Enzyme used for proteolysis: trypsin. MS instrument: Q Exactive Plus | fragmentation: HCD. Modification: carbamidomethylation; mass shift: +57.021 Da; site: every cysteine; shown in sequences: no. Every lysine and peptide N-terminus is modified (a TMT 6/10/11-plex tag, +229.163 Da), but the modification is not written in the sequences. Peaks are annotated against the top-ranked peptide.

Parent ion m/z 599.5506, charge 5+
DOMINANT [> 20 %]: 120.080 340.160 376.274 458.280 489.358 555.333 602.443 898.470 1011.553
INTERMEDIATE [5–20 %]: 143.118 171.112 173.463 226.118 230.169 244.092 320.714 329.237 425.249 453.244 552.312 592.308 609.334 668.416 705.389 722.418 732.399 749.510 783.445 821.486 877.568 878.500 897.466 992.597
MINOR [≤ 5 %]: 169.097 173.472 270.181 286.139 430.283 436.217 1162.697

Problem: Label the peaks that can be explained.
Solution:
376.274,y1+ +K
489.358,y2+ +L
602.443,y3+ +L
749.510,y4+ +F
877.568,y5+ +Q
992.597,y6+ +D
1162.697,y8+ +GI
329.237,b1+ +V
458.280,b2+ +E
555.333,b3+ +P
668.416,b4+ +I
783.445,b5+ +D
898.470,b6+ +D
1011.553,b7+ +L
430.283,a2+
143.118,int GL-CO
169.097,int PA
171.112,int GL
226.118,int PAG
244.092,int DQ
270.181,int IVG
286.139,int GID
340.160,int PAGN
453.244,int PAGNI
552.312,int PAGNIV
120.080,imm. F
230.169,cleaved tag

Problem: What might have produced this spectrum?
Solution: VEPIDDLPAGNIVGLVGIDQFLLK (prob. 0.99)

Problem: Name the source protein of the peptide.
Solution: Elongation factor 2 (CTHT_0033570, G0S5T7, Chaetomium thermophilum), residues 444 to 467.

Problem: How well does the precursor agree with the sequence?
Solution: Computed m/z 599.5524, giving -2.9 ppm error.